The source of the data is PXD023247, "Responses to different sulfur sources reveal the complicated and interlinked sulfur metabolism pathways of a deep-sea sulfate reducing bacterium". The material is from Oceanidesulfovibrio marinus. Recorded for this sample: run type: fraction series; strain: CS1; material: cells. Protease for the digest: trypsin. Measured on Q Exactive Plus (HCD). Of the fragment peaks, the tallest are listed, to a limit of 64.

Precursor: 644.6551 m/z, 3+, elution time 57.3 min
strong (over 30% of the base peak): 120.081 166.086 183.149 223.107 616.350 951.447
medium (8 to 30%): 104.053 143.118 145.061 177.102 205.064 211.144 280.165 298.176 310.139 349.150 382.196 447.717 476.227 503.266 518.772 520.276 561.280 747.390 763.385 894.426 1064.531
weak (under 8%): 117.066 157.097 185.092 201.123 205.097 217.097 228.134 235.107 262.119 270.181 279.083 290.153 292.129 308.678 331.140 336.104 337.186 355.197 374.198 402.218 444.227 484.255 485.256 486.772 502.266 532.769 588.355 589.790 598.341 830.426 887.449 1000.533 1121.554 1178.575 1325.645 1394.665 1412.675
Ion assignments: 166.086 -> y(1) +F, 223.107 -> y(2) +G, 310.139 -> y(3) +S, 520.276 -> y(5) +PL, 402.218 -> b(2) +[+229.1629]-GD, 503.266 -> b(3) +T, 616.350 -> b(4) +I, 763.385 -> b(5) +M[+15.9949], 894.426 -> b(6) +M, 951.447 -> b(7) +G, 1064.531 -> b(8) +I, 1121.554 -> b(9) +G, 1178.575 -> b(10) +G, 1325.645 -> b(11) +F, 1412.675 -> b(12) +S, 205.097 -> y(2)-H2O, 292.129 -> y(3)-H2O, 502.266 -> y(5)-H2O, 485.256 -> b(3)-H2O, 598.341 -> b(4)-H2O, 830.426 -> b(6)-CH4SO, 887.449 -> b(7)-CH4SO, 1000.533 -> b(8)-CH4SO, 1394.665 -> b(12)-H2O, 588.355 -> a(4), 117.066 -> SG-CO internal, 145.061 -> SG internal, 157.097 -> SP-CO internal, 183.149 -> PL-CO internal, 185.092 -> SP internal, 201.123 -> LS internal, 211.144 -> PL internal, 217.097 -> FS-H2O internal, 228.134 -> GIG internal, 235.107 -> FS internal, 262.119 -> GGF internal, 279.083 -> M[+15.9949]M internal, 280.165 -> SPL-H2O internal, 298.176 -> SPL internal, 336.104 -> M[+15.9949]MG internal, 349.150 -> GGFS internal, 355.197 -> PLSG internal, 104.053 -> imm. M, 120.081 -> imm. F
Interpretation: [+229.1629]-GDTIM[+15.9949]MGIGGFSPLSGF (0.50); [+229.1629]-GDTIMM[+15.9949]GIGGFSPLSGF (0.50)
These differ only in where the modification sits.
Protein: sulfate adenylyltransferase (sat, A0A6P1ZKR7) | Position in protein: 44-60 | Taxon: Oceanidesulfovibrio marinus | Neutral mass: 1930.943 Da